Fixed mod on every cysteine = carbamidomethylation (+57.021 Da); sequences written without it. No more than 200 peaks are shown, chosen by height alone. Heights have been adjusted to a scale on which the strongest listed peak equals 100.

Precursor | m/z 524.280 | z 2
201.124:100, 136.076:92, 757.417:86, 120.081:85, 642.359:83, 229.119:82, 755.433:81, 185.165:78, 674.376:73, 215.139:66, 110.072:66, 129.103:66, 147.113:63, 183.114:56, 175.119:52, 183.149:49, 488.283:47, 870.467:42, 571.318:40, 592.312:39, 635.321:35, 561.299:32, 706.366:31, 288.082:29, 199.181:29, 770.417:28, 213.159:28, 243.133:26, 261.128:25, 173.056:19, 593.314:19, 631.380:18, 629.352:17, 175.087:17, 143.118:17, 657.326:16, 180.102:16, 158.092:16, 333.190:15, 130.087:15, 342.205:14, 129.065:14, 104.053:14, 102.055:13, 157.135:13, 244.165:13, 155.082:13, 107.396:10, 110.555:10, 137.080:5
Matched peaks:
175.119  y(1)
488.283  y(4)
635.321  y(5)
706.366  y(6)
229.119  b(2)
342.205  b(3)
158.092  y(1)-17
571.318  y(5)-64
642.359  y(6)-64
870.467  y(8)-64
201.124  a(2)
102.055  E immonium
104.053  M immonium
Plausible peptides:
1. LDLAM[Oxidation]EALR (almost certain, 99%)
PTMs: oxidation on M5
Molecular formula: C44H78N12O15S
Theoretical neutral mass: 1046.5430 Da
Bonds covered: 5 of 8
Observed mass: 1046.545 Da
Stretches of unproven order: L1-D2, E6-L8

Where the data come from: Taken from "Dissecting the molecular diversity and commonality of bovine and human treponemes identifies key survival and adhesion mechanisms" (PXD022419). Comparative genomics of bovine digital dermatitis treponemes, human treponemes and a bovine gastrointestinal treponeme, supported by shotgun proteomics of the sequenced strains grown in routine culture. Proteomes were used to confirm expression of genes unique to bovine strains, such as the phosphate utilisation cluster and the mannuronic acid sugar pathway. Proteins were cut into peptides with trypsin. Data acquired on Q Exactive.